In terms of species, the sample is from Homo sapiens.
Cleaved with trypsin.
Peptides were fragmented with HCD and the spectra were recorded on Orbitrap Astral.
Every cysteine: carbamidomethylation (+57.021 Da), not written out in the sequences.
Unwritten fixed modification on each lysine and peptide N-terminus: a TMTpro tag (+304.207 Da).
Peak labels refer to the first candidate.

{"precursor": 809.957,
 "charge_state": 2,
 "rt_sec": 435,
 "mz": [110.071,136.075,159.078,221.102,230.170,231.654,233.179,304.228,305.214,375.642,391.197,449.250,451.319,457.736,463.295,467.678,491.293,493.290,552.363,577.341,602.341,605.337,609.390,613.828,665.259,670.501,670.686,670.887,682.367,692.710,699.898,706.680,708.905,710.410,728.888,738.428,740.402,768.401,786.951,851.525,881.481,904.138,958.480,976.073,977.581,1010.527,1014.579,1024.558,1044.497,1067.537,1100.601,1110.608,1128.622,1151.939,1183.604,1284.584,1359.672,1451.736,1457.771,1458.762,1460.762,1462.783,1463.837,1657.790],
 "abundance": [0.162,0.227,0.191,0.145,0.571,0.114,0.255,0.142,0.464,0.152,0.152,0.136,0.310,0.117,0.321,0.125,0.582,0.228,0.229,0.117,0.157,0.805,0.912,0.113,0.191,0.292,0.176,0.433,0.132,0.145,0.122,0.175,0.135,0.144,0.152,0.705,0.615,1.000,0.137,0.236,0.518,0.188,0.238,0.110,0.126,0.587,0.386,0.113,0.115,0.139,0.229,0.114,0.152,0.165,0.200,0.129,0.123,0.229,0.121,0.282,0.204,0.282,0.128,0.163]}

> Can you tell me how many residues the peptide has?
8 residues in total.

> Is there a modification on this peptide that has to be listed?
None.

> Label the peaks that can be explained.
* 451.319 = y1 +K
* 552.363 = y2 +T
* 609.390 = y3 +G
* 738.428 = y4 +E
* 851.525 = y5 +I
* 1014.579 = y6 +Y
* 1128.622 = y7 +N
* 491.293 = b1 +W
* 605.337 = b2 +N
* 768.401 = b3 +Y
* 881.481 = b4 +I
* 1010.527 = b5 +E
* 1067.537 = b6 +G
* 1110.608 = y7-H2O
* 463.295 = a1
* 577.341 = a2
* 740.402 = a3
* 159.078 = int. GT
* 391.197 = int. NYI
* 136.075 = Imm-Y
* 305.214 = whole tag

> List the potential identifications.
- WNYIEGTK - confident

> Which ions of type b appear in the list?
b1, b2, b3, b4, b5 and b6.

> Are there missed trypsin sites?
None present.